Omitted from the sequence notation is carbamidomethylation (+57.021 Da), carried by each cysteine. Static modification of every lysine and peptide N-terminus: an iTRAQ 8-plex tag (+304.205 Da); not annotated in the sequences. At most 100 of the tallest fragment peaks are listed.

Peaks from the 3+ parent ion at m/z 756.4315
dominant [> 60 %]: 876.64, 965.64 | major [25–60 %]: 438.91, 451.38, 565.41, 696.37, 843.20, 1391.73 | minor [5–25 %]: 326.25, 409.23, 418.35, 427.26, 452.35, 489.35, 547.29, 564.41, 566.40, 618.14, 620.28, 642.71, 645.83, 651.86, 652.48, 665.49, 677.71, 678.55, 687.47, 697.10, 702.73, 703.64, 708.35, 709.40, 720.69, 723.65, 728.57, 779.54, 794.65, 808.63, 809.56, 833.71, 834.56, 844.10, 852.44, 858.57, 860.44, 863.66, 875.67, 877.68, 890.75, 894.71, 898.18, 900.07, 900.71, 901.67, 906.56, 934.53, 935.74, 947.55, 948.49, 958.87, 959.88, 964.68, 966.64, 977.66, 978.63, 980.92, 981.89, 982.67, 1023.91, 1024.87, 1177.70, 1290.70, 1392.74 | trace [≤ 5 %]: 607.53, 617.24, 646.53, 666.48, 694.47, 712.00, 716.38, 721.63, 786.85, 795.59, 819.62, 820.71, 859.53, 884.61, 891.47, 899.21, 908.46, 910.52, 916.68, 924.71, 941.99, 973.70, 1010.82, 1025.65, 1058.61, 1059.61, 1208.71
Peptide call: LEM[+15.9949]ASLPDLTPTINK [secure, 99%]
Monoisotopic mass: 2266.2704 Da
Mass error: +1.0 ppm
Backbone bonds with an ion: 10 of 14
Measured neutral mass: 2266.273 Da
Order taken from the database: E2-M3, A4-L6, P7-D8
Peaks accounted for: 451.38: y1 +K; 565.41: y2 +N; 678.55: y3 +I; 779.54: y4 +T; 876.64: y5 +P; 438.91: y5++; 977.66: y6 +T; 651.86: y9++ +PDL; 418.35: b1 +L; 694.47: b3 +EM[+15.9949]; 965.64: b6 +ASL; 1177.70: b8 +PD; 1290.70: b9 +L; 645.83: b9++; 1391.73: b10 +T; 696.37: b10++; 858.57: y5-H2O; 947.55: b6-H2O; 687.47: b10-H2O++; 843.20: b13-H2O++; 452.35: y1 isotope; 566.40: y2 isotope; 877.68: y5 isotope; 948.49: b6-H2O isotope; 966.64: b6 isotope; 978.63: y6 isotope; 1392.74: b10 isotope

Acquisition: The material is from Rattus rattus. Sample conditions: material: INS-1E insulinoma cells; strain: INS-1E. Digest: trypsin. How were the spectra acquired? On LTQ Orbitrap Velos, using CID. Low-resolution MS/MS; allow 0.5 m/z on fragment masses.